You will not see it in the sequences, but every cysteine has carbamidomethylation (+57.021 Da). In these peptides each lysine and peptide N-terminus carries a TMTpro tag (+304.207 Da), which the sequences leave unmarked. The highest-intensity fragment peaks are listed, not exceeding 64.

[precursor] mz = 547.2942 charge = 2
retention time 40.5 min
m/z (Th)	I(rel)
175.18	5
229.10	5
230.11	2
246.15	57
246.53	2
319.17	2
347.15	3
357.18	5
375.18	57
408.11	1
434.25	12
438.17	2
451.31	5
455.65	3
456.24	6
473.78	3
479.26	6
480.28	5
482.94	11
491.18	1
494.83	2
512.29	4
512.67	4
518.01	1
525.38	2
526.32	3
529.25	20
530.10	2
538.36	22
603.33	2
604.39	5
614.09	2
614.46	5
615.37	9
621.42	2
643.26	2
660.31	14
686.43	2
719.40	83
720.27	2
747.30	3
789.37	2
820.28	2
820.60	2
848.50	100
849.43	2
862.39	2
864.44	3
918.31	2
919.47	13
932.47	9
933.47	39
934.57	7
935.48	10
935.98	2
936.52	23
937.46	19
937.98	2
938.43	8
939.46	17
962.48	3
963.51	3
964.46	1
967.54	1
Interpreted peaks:
- y1, 175.18
- y2, 246.15
- y3, 375.18
- y6, 660.31
- b1, 434.25
- b3, 604.39
- b4, 719.40
- b5, 848.50
- b6, 919.47
- y2-17, 229.10
- y3-18, 357.18
- precursor-18(2+), 538.36
- b4+i, 720.27
- b5+i, 849.43
First choice: EGLDEAR, 99%
PTMs: only the fixed ones; Calculated monoisotopic mass: 1092.5736 Da; Matched intensity: 58%; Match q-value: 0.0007; Protein match: Bifunctional uridylyltransferase/uridylyl-removing enzyme (glnD, A0A291QGY9); Protein's organism: Streptomyces formicae; Measured neutral mass: 1092.574 Da; Stretches of unproven order: G2-L3

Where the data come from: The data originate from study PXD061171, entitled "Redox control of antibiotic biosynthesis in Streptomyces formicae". The sample derives from Streptomyces formicae. Proteolysis was carried out with trypsin. How were the spectra acquired? On Orbitrap Eclipse, using CID. Fragment m/z values are accurate only to about 0.5.